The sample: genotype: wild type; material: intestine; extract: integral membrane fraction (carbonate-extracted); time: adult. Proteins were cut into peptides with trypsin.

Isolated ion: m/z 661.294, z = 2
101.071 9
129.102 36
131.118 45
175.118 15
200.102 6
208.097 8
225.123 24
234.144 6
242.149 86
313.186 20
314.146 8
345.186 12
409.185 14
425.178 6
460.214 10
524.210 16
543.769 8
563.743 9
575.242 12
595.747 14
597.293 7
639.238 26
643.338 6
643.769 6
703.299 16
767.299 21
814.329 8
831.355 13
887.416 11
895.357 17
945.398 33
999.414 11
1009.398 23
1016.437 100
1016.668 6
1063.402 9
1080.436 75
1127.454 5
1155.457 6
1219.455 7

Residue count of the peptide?
The peptide is 11 residues long.

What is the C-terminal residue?
Arginine, symbol R.

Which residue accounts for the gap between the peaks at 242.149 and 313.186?
The match is alanine (A): gap 71.037, residue mass 71.037.

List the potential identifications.
IQANQQDDSM(+15.99)R
Match confidence: confident, 99%

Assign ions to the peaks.
101.07: immonium Q
175.12: y1
200.10: internal-QA
225.12: b2-NH3
242.15: b2
313.19: b3
314.15: internal-QAN
345.19: y3-CH4SO
409.19: y3
460.21: y4-CH4SO
524.21: y4
575.24: y5-CH4SO
595.75: y10-H2O++
639.24: y5
703.30: y6-CH4SO
767.30: y6
831.36: y7-CH4SO
895.36: y7
945.40: y8-CH4SO
1009.40: y8
1016.44: y9-CH4SO
1063.40: y9-NH3
1080.44: y9

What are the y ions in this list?
y1, y3, y4, y5, y6, y7, y8 and y9.

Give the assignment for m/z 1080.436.
m/z 1080.436 is labelled y9, which refers to the last 9 residues (ANQQDDSMR), charge 1+.

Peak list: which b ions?
b2 and b3.